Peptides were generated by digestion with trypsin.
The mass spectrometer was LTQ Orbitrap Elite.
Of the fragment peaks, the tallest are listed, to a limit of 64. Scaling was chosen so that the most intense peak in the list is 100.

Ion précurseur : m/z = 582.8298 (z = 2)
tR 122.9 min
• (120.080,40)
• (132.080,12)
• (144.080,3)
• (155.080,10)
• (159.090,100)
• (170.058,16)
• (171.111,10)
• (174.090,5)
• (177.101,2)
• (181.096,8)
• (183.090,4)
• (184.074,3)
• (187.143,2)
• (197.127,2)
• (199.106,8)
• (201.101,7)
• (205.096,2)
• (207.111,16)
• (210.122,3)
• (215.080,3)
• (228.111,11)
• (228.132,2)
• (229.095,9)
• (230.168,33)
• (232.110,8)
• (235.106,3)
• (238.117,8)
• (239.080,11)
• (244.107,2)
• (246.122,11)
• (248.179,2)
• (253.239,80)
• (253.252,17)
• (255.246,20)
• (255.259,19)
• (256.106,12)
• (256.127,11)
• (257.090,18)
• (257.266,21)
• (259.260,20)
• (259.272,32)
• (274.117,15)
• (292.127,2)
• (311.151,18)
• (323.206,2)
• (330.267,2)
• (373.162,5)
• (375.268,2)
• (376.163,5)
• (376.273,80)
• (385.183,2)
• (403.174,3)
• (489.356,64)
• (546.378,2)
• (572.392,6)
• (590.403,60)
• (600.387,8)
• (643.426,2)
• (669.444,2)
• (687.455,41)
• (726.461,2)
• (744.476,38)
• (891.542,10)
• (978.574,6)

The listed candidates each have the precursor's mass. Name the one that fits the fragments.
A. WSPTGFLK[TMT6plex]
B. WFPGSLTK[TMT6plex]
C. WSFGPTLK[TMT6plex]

Option C, WSFGPTLK[TMT6plex]. b and y ions matched in the spectrum: 5 for A, 3 for B and 8 for C.

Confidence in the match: 99%
Peaks accounted for: 159.090 = imm(W), 376.273 = y1, 489.356 = y2, 590.403 = y3, 687.455 = y4, 120.080 = imm(F), 744.476 = y5, 230.168 = intact tag, 207.111 = SF-CO internal, 274.117 = b2, 256.106 = b2-H2O, 256.127 = GPT internal, 246.122 = a2, 891.542 = y6, 155.080 = GP internal, 171.111 = PT-CO internal, 199.106 = PT internal, 238.117 = GPT-H2O internal, 181.096 = PT-H2O internal, 978.574 = y7, 572.392 = y3-H2O, 403.174 = b3-H2O, 235.106 = SF internal, 726.461 = y5-H2O, 177.101 = FG-CO internal, 669.444 = y4-H2O, 292.127 = SFG internal, 205.096 = FG internal